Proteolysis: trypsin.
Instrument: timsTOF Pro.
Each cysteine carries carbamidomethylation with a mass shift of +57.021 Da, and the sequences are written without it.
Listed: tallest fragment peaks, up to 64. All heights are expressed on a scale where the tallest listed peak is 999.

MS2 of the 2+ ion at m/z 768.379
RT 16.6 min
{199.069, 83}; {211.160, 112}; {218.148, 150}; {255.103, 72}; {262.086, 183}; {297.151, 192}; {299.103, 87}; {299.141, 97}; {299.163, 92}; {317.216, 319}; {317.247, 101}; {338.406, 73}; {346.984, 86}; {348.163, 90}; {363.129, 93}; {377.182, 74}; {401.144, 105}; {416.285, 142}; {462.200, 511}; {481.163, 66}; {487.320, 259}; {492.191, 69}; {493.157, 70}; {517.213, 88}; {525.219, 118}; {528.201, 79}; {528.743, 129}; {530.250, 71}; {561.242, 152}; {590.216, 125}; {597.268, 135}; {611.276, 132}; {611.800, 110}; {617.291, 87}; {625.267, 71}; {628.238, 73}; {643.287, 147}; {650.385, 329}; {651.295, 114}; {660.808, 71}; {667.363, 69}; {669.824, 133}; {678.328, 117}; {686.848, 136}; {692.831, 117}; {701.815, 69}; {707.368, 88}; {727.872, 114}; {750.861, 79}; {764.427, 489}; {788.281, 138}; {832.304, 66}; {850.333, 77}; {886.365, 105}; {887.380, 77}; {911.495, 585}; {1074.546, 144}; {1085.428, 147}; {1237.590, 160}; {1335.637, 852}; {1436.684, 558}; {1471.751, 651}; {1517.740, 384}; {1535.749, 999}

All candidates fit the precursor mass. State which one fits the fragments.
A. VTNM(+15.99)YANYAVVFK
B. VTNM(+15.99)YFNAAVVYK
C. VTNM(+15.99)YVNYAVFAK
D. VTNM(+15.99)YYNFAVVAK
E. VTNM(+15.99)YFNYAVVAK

Final answer: E, VTNM(+15.99)YFNYAVVAK.

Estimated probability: 99%
Peak annotations: y2 (218.148), int NM(+15.99) (262.086), b3-H2O (297.151), y3 (317.216), int TNM(+15.99) (363.129), y4 (416.285), b4 (462.200), y5 (487.320), a5 (597.268), b5 (625.267), y6 (650.385), y7 (764.427), b7 (886.365), y8 (911.495), y9 (1074.546), y11 (1335.637), y12 (1436.684), prec (1535.749)